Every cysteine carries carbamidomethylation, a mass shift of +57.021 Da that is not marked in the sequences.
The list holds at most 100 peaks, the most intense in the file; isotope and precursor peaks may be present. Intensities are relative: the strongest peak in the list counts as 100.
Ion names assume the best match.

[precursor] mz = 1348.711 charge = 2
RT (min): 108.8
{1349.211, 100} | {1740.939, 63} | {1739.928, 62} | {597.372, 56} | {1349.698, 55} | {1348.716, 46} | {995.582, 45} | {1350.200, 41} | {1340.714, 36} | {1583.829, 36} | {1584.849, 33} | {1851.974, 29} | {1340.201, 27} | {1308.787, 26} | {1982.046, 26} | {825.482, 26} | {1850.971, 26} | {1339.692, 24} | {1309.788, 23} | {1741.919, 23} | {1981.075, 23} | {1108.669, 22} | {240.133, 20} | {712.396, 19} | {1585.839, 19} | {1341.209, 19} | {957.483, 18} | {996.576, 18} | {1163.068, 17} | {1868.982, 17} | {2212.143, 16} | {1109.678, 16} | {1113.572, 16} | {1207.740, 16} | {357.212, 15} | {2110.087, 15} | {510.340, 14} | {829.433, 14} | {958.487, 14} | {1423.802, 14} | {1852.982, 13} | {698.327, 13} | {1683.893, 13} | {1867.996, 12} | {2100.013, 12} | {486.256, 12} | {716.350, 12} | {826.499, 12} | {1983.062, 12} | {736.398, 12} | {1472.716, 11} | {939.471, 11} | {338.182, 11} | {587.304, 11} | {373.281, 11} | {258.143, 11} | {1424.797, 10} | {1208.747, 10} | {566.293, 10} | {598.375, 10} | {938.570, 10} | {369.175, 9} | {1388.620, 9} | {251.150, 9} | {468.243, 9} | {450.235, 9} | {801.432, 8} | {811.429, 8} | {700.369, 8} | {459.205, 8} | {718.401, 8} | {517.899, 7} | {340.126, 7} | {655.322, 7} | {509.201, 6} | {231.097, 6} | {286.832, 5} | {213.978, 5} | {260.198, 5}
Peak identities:
1349.21  p++ M+1
1740.94  y16 M+1
1739.93  y16
597.37  y5
1348.72  p++
995.58  y9
1340.71  p-H2O++ M+2
1583.83  y14
1851.97  y17-NH3 M+1
1340.20  p-H2O++ M+1
1308.79  y12
825.48  y7
1850.97  y17-NH3
1339.69  p-H2O++
1309.79  y12 M+1
1981.08  y18
1108.67  y10
240.13  b2-H2O
712.40  y6
1341.21  p-H2O++ M+3
957.48  b8
1109.68  y10 M+1
1113.57  b10
1207.74  y11
357.21  b3
2110.09  y19
510.34  y4
829.43  b7
958.49  b8 M+1
1423.80  y13
1852.98  y17-NH3 M+2
698.33  b6-H2O
1868.00  y17
2100.01  b19
486.26  b4
716.35  b6
939.47  b8-H2O
338.18  internal-SHL
587.30  b5
373.28  y3
258.14  b2
1424.80  y13 M+1
1208.75  y11 M+1
598.38  y5 M+1
938.57  y8
1388.62  b12
251.15  internal-HL
468.24  b4-H2O
801.43  a7
811.43  b7-H2O
459.21  internal-VETE
340.13  internal-DSH
231.10  internal-ET
260.20  y2
Rank 1: EKVETELQGVCDTVLGLLDSHLIK
Posterior probability: 99%
Alternatives: none close
Mods: only the fixed ones | Formula: C117H198N30O40S | Monoisotopic mass: 2695.4102 Da | Explained intensity: 74% | Organism: Homo sapiens | Precursor neutral mass: 2695.407 Da | Order taken from the database: E1-K2, G9-V10, I23-K24

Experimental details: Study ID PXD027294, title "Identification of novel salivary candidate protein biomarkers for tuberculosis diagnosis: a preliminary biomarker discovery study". Sampled organism(s): Homo sapiens. Experimental condition: material: saliva. enzyme=trypsin. Run on Q Exactive, fragmented with HCD.